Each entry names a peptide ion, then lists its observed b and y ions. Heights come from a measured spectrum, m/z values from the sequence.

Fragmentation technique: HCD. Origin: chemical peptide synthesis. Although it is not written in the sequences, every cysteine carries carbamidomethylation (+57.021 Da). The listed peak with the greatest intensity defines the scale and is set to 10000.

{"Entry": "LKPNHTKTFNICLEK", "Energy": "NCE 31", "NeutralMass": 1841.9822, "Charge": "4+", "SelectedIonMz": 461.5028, "peaks": [[147.113,3201,"y1"],[242.186,2300,"b2"],[275.139,700,"y4(2+)"],[276.155,2200,"y2"],[331.681,600,"y5(2+)"],[389.239,3000,"y3"],[394.552,100,"b10(3+)"],[410.245,700,"b7(2+)"],[432.247,200,"b11(3+)"],[462.236,1500,"y7(2+)"],[464.243,700,"y11(3+)"],[502.257,900,"y12(3+)"],[534.303,1200,"b9(2+)"],[534.608,5498,"y13(3+)"],[549.270,10000,"y4"],[576.808,300,"y9(2+)"],[577.307,1899,"y14(3+)"],[591.325,1600,"b10(2+)"],[627.332,800,"y10(2+)"],[647.867,700,"b11(2+)"],[662.354,2800,"y5"],[691.389,200,"b6"],[695.861,1600,"y11(2+)"],[727.882,300,"b12(2+)"],[752.882,700,"y12(2+)"],[776.397,1400,"y6"],[801.409,400,"y13(2+)"],[923.466,1300,"y7"],[1024.513,700,"y8"],[1152.608,200,"y9"],[1253.656,200,"y10"]]}

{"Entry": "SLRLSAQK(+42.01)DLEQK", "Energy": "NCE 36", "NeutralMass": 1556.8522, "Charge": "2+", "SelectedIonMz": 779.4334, "peaks": [[147.113,2000,"y1"],[201.123,700,"b2"],[275.171,1100,"y2"],[357.224,800,"b3"],[404.214,500,"y3"],[463.775,500,"b8(2+)"],[470.309,300,"b4"],[517.298,800,"y4"],[521.288,1200,"b9(2+)"],[557.341,900,"b5"],[628.378,800,"b6"],[632.325,300,"y5"],[706.381,100,"b12(2+)"],[756.436,2600,"b7"],[926.542,1000,"b8"],[1001.526,200,"y8"],[1041.569,10000,"b9"],[1154.653,1200,"b10"],[1283.695,3601,"b11"],[1411.754,1000,"b12"]]}

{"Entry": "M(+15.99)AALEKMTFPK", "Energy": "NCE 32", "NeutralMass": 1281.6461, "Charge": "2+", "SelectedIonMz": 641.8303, "peaks": [[147.113,5815,"y1"],[219.080,5581,"b2"],[244.166,10000,"y2"],[290.117,3721,"b3"],[391.234,1628,"y3"],[403.201,698,"b4"],[492.282,930,"y4"],[497.276,930,"y8(2+)"],[532.244,698,"b5"],[532.794,1860,"y9(2+)"],[568.313,1395,"y10(2+)"],[623.322,2325,"y5"],[751.417,2559,"y6"],[791.379,698,"b7"],[880.460,3489,"y7"],[892.427,1163,"b8"],[993.544,3489,"y8"],[1039.495,930,"b9"],[1064.581,2559,"y9"],[1136.548,465,"b10"]]}

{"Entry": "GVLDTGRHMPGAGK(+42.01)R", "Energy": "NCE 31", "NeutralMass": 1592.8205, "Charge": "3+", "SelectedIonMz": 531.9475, "peaks": [[157.097,1200,"b2"],[175.119,400,"y1"],[270.181,300,"b3"],[314.182,4399,"y6(2+)"],[379.703,200,"y7(2+)"],[402.246,300,"y3"],[418.722,1700,"b8(2+)"],[473.283,400,"y4"],[484.243,700,"b9(2+)"],[526.283,200,"y9(2+)"],[530.305,1500,"y5"],[554.793,1300,"y10(2+)"],[596.798,300,"b12(2+)"],[605.317,5898,"y11(2+)"],[627.357,6802,"y6"],[662.831,7998,"y12(2+)"],[699.378,500,"b7"],[710.362,600,"b14(2+)"],[719.373,10000,"y13(2+)"],[758.398,300,"y7"],[836.437,1801,"b8"],[895.457,400,"y8"],[967.478,1200,"b9"]]}

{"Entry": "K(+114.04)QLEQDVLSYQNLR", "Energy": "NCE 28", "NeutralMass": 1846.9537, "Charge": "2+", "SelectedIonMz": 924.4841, "peaks": [[175.119,1300,"y1"],[288.203,700,"y2"],[371.204,4199,"b2"],[402.246,1600,"y3"],[484.288,5000,"b3"],[530.305,2700,"y4"],[613.330,2800,"b4"],[693.368,3000,"y5"],[741.389,1600,"b5"],[780.400,8901,"y6"],[803.415,300,"y13(2+)"],[856.416,1600,"b6"],[893.484,7500,"y7"],[955.484,2800,"b7"],[992.552,3899,"y8"],[1068.568,3101,"b8"],[1107.579,5298,"y9"],[1155.600,900,"b9"],[1235.638,6099,"y10"],[1318.664,600,"b10"],[1364.680,6899,"y11"],[1446.722,500,"b11"],[1477.765,10000,"y12"],[1560.765,200,"b12"],[1605.823,1000,"y13"],[1673.849,300,"b13"]]}